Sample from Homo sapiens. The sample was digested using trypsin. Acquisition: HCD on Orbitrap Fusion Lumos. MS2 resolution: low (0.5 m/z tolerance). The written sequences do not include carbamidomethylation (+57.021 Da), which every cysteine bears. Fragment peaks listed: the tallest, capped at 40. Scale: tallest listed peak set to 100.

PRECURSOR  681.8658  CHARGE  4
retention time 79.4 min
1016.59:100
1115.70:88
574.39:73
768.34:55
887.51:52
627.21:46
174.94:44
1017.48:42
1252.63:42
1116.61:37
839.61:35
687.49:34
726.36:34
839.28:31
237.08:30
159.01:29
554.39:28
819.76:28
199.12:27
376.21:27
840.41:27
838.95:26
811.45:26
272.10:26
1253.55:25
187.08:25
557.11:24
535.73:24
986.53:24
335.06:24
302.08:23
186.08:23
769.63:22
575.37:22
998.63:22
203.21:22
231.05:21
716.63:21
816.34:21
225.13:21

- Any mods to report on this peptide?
  No modification to report.

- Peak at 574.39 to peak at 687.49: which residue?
  The gap equals 113.10 and corresponds to leucine or isoleucine (L/I), which has a residue mass of 113.08.

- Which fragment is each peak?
  174.94: y1+ +R; 574.39: y5+; 687.49: y6+ +L; 816.34: y7+ +E; 887.51: y8+ +A; 1016.59: y9+ +E; 1115.70: y10+ +V; 1252.63: y11+ +H; 627.21: y11++; 819.76: y15++; 768.34: b7+; 839.61: b8+ +A; 986.53: b9+ +F; 998.63: y9-H2O+; 199.12: a2+; 575.37: y5+ M+1; 1017.48: y9+ M+1; 1116.61: y10+ M+1; 1253.55: y11+ M+1

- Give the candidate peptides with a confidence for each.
  LLDRQAAAFTASVQHVEAELSAQIR
ID confidence: confident
Runners-up: none in contention